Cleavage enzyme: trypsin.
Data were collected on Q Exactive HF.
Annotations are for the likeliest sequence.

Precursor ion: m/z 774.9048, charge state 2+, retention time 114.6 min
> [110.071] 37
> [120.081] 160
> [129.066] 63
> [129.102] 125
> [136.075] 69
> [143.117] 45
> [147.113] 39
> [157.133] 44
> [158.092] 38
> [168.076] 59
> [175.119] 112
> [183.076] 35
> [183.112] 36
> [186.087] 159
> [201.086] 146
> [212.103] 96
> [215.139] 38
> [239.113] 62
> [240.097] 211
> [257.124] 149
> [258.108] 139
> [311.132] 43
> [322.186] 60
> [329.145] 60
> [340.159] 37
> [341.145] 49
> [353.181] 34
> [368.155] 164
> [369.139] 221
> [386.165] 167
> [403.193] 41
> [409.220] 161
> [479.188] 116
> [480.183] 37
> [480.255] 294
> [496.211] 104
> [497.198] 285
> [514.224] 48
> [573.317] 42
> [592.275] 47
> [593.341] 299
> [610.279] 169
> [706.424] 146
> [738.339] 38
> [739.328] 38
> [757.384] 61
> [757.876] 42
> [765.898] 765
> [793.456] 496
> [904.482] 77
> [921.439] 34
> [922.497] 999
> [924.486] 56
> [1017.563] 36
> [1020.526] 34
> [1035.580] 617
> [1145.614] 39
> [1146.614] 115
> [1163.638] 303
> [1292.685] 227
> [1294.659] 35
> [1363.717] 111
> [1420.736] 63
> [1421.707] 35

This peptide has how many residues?
Number of residues: 14.

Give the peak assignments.
175.119 = y1, 322.186 = y2, 409.220 = y3, 480.255 = y4, 593.341 = y5, 706.424 = y6, 793.456 = y7, 922.497 = y8, 1035.580 = y9, 1163.638 = y10, 1292.685 = y11, 1363.717 = y12, 1420.736 = y13, 186.087 = b2, 257.124 = b3, 386.165 = b4, 514.224 = b5, 904.482 = y8-H2O, 1017.563 = y9-H2O, 1146.614 = y10-NH3, 573.317 = y10-H2O(2+), 168.076 = b2-H2O, 239.113 = b3-H2O, 240.097 = b3-NH3, 368.155 = b4-H2O, 369.139 = b4-NH3, 496.211 = b5-H2O, 497.198 = b5-NH3, 610.279 = b6-NH3, 738.339 = b7-H2O, 739.328 = b7-NH3, 158.092 = a2, 765.898 = p-H2O(2+), 129.066 = internal GA, 183.076 = internal AE-H2O, 201.086 = internal AE, 258.108 = internal EQ, 311.132 = internal AEQ-H2O, 329.145 = internal AEQ, 120.081 = immonium F

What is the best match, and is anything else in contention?
QGAEQIESILASFR (confidence 99%)

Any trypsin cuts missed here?
The peptide contains none.

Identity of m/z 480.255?
That peak, m/z 480.255, is y4: the last 4 residues (ASFR), charge 1+.